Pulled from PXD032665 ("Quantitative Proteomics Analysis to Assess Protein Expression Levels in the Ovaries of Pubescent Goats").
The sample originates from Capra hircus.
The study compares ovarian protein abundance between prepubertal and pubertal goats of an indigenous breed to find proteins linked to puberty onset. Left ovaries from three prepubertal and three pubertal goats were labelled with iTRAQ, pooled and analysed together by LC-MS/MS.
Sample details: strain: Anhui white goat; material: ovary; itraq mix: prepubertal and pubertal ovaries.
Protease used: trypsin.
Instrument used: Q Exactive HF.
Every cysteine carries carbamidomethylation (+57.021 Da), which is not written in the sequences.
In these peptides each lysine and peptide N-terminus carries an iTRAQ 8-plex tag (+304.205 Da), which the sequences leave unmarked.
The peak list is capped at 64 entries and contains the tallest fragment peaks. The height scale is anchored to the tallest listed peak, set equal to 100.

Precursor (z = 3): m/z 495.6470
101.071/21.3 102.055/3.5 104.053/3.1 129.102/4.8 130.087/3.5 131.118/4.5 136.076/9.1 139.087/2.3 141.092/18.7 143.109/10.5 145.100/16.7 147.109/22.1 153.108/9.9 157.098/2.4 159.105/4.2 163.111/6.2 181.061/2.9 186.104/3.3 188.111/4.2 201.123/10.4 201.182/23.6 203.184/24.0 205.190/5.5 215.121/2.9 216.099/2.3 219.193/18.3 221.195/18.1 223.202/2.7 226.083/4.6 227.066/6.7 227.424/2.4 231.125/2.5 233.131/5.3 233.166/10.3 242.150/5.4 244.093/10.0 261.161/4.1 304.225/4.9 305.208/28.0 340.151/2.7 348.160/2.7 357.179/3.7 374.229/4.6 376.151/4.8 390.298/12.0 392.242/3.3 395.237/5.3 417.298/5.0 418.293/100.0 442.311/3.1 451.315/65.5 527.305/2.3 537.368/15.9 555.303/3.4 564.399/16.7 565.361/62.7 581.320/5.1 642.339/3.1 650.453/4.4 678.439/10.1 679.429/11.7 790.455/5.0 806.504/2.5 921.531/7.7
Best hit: IFLQDIK
Certainty: 0.99
Other possibilities: n/a
Chemical formula: C56[13C]14H117N15[15N]2O17 | Monoisotopic mass: 1483.9224 Da | Share of listed intensity explained: 56% | Bond coverage: 6 of 6 | Observed mass: 1483.919 Da | Stretches of unproven order: none
Annotation: 418.293 is b1 | 451.315 is y1 | 565.361 is b2 | 305.208 is intact tag | 101.071 is Q immonium | 564.399 is y2 | 537.368 is a2 | 390.298 is a1 | 679.429 is y3 | 233.166 is int FL-CO | 678.439 is b3 | 244.093 is int QD | 921.531 is b5 | 242.150 is int LQ | 395.237 is y4-H2O²⁺ | 790.455 is y4-NH3 | 650.453 is a3 | 261.161 is int FL | 806.504 is b4